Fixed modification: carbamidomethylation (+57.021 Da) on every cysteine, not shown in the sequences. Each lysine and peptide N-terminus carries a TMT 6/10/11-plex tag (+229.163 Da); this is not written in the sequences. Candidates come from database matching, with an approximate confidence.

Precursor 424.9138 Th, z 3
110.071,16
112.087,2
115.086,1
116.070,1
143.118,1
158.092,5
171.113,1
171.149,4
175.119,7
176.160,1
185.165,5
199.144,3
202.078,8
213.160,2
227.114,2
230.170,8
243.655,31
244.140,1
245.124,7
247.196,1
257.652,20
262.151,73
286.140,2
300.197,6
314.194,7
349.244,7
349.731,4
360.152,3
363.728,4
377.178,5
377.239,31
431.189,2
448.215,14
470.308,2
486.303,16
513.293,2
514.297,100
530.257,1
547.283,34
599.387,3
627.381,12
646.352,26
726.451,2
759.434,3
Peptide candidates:
#1 FHIVVADSR, 99%
Error: +0.5 ppm
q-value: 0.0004
Specificity: one end was not made by the enzyme
Order not shown by the fragments: none
Marked peaks: immonium H at 110.071, immonium R-NH3 at 112.087, int. VA-CO at 143.118, y(1)-NH3 at 158.092, int. VA at 171.113, int. VV-CO at 171.149, y(1) at 175.119, int. IV-CO at 185.165, int. VV at 199.144, int. IV at 213.160, tag ion at 230.170, y(2)-H2O at 244.140, y(2)-NH3 at 245.124, b(2)(2+) at 257.652, y(2) at 262.151, int. VAD at 286.140, b(3)(2+) at 314.194, a(1) at 349.244, y(3)-NH3 at 360.152, b(4)(2+) at 363.728, y(3) at 377.178, b(1) at 377.239, y(4)-NH3 at 431.189, y(4) at 448.215, a(2) at 486.303, b(2) at 514.297, y(5)-NH3 at 530.257, y(5) at 547.283, a(3) at 599.387, b(3) at 627.381, y(6) at 646.352, b(4) at 726.451, y(7) at 759.434

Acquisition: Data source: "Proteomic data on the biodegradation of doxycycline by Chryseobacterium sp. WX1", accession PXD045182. Derived from Chryseobacterium sp. P567. Recorded for this sample: strain: WX1; material: cells; time: 24 h; medium: doxycycline degradation medium. Peptides were generated by digestion with trypsin. The instrument was Orbitrap Exploris 480, and the fragmentation method was HCD.